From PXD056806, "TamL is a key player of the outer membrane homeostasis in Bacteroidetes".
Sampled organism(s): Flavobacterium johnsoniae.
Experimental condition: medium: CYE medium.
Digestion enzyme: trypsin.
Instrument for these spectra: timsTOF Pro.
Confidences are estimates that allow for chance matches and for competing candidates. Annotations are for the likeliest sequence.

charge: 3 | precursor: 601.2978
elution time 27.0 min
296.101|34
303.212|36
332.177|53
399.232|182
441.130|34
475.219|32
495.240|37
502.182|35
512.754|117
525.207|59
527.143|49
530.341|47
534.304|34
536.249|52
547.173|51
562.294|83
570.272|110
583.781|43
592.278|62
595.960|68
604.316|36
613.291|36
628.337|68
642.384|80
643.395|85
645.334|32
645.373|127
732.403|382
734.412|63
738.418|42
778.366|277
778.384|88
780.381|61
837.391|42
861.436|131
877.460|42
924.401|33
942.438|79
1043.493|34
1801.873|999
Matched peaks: 303.212 [y2], 530.341 [y4], 645.373 [y5], 732.403 [y6], 861.436 [y7], 512.754 [y8++], 570.272 [y9++], 399.232 [b3], 562.294 [b4], 332.177 [b5++], 778.366 [b6], 628.337 [y5-NH3], 645.334 [b5-H2O], 924.401 [b7-NH3], 534.304 [a4], 1801.873 [precursor]
Sequences that fit:
1. RELYTDYESDNLRK [99%]
Chemical formula: C77H120N22O28; Share of listed intensity explained: 69%; Bonds covered: 9 of 13; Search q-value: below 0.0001; Residues the ladder does not order: R1-L3, N11-L12, R13-K14